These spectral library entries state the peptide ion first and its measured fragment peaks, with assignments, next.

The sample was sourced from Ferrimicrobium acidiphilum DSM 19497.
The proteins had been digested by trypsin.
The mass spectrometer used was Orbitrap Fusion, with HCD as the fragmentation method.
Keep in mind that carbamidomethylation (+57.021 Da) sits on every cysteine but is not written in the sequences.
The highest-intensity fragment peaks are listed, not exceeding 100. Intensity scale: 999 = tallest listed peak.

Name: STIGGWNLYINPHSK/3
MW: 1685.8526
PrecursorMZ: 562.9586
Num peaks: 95
143.081 147
147.113 53 y1
158.342 30
159.092 99 imm(W)
161.092 195 a2
171.076 51 b2-18
173.399 229
175.944 27
180.090 29
186.123 131
187.144 69
189.087 211 b2
226.154 40
228.134 81 int IGG
234.144 81 y2
235.120 32
235.144 682
244.106 31
244.165 311
249.160 80
262.089 34
263.139 350
265.127 31
277.156 41
282.154 41
283.140 111 y5-17^2+
284.161 123 b3-18
285.158 52
297.158 36
300.165 77
301.130 64 int GGW
361.153 35
371.204 115 y3
386.218 52
391.198 44 int NLY
395.239 88
396.223 50
441.984 30
468.258 340 y4
483.234 97
500.263 68 y13^3+
506.299 107
511.229 79
524.299 36
528.258 122
536.286 32
541.633 39
543.298 50 y9^2+
557.286 41 p-17^3+
565.281 35 y5-17
566.270 35
570.849 41
571.331 53
582.301 276 y5
596.321 44
598.858 47
601.373 187
624.315 43
636.844 44
641.334 38
646.298 73
655.878 247
656.380 261
663.863 126
664.844 47 y11^2+
665.345 58 y11^2+ 13C
674.292 37
680.308 51
684.352 58 y12-18^2+
684.845 78 y12-17^2+
685.344 90 y12-17^2+ 13C
691.324 40
693.354 340 y12^2+
695.385 459 y6
698.334 45 b7-18
703.916 43
704.401 41
712.419 592
741.391 46 y13-17^2+
749.895 236 y13^2+
750.397 252 y13^2+ 13C
768.423 88
793.402 47
793.954 256
801.452 162
823.461 59
858.448 674 y7
929.488 42
971.531 187 y8
1011.588 999
1068.557 60 y9-17
1069.574 40
1085.579 200 y9
1180.688 97
1181.675 68
Estimated confidence: 0.99

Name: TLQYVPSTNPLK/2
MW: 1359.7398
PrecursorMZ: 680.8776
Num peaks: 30
141.119 22
173.386 328
173.405 209
183.263 30
187.144 265 a2
215.138 82 b2
264.135 38 int QY-28
292.129 82 int QY
319.161 46
343.199 121 b3
348.820 35
357.251 79 y3
378.719 72 y7^2+
391.197 36 int QYV
400.178 35
506.258 105 b4
564.807 169 y10-18^2+
587.333 38
659.380 45 y6
739.389 45 y7-17
756.269 38
756.425 999 y7
855.493 234 y8
887.484 83
888.453 66
1018.559 330 y9
1118.491 35
1129.588 74 y10-17
1145.578 44
1146.612 145 y10
Estimated confidence: 0.99

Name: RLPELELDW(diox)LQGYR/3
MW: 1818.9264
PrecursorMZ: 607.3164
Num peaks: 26
164.611 57
173.384 324
173.404 432
174.055 131
175.119 74 y1
270.194 80 b2
348.216 83
395.205 495 y3
496.287 253 b4
523.264 475 y4
609.374 322 b5
636.350 293 y5
738.417 999 b6
823.498 91
851.485 135
854.421 240 y6
952.431 81
953.442 97
966.529 135 b8
967.547 98
969.445 664 y7
983.559 143
984.548 180
1082.528 254 y8
1184.597 311 b9
1211.533 93
Estimated confidence: 0.90